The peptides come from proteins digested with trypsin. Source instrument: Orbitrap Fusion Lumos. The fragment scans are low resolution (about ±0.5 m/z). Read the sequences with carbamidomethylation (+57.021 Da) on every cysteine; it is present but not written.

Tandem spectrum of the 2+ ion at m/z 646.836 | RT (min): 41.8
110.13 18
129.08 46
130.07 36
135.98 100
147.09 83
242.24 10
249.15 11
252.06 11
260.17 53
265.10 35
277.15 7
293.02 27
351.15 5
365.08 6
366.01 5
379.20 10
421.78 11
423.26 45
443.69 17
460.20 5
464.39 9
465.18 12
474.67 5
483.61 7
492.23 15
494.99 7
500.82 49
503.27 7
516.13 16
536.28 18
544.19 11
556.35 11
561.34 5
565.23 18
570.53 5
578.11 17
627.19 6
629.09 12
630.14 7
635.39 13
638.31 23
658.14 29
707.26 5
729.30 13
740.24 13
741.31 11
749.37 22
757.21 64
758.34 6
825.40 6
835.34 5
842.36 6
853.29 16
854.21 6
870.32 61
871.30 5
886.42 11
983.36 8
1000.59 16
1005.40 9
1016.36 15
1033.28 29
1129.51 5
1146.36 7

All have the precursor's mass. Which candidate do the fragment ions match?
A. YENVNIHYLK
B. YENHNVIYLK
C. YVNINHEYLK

Option B. How many b and y ions match? 13 for A, 20 for B and 10 for C.

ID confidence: 99%
Annotated peaks:
y1	147.09
y2	260.17
y3	423.26
y4	536.28
y5	635.39
y6	749.37
y7	886.42
y7 2+	443.69
y8	1000.59
y8 2+	500.82
b2	293.02
b4	544.19
b5	658.14
b6	757.21
b7	870.32
b8	1033.28
b9	1146.36
y1-H2O	129.08
y8-NH3	983.36
y9-H2O 2+	556.35
b6-NH3	740.24
b7-NH3	853.29
b8-NH3	1016.36
a2	265.10
a4	516.13
a6	729.30
a7	842.36
a8	1005.40
b6 2+ or a3	379.20
H immonium	110.13
b6 isotope	758.34
b7-NH3 isotope	854.21
b7 isotope	871.30